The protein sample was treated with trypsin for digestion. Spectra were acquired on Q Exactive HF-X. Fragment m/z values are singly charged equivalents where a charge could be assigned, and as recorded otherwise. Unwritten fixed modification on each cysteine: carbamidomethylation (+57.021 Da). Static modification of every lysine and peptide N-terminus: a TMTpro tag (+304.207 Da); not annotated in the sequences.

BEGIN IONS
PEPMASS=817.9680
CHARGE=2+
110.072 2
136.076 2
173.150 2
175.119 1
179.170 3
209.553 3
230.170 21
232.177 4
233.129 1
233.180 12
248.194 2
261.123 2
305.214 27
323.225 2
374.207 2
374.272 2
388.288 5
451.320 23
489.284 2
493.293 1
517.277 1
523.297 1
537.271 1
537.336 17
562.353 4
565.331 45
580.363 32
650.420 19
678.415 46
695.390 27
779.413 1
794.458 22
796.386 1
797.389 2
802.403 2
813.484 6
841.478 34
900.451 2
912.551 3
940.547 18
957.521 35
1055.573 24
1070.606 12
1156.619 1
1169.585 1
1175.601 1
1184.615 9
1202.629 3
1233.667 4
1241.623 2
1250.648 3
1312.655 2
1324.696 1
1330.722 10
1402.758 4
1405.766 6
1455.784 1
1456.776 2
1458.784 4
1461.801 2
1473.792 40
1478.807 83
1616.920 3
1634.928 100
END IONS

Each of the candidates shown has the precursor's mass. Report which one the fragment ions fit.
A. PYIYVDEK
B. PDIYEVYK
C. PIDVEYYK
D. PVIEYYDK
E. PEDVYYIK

The answer is A.

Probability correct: 99%
Ion assignments: 136.076 (immonium Y); 305.214 (cleaved tag); 374.272 (a1); 451.320 (y1); 537.336 (a2); 562.353 (y2-H2O); 565.331 (b2); 580.363 (y2); 650.420 (a3); 678.415 (b3); 695.390 (y3); 794.458 (y4); 813.484 (a4); 841.478 (b4); 912.551 (a5); 940.547 (b5); 957.521 (y5); 1055.573 (b6); 1070.606 (y6); 1156.619 (a7); 1184.615 (b7); 1233.667 (y7); 1634.928 (p)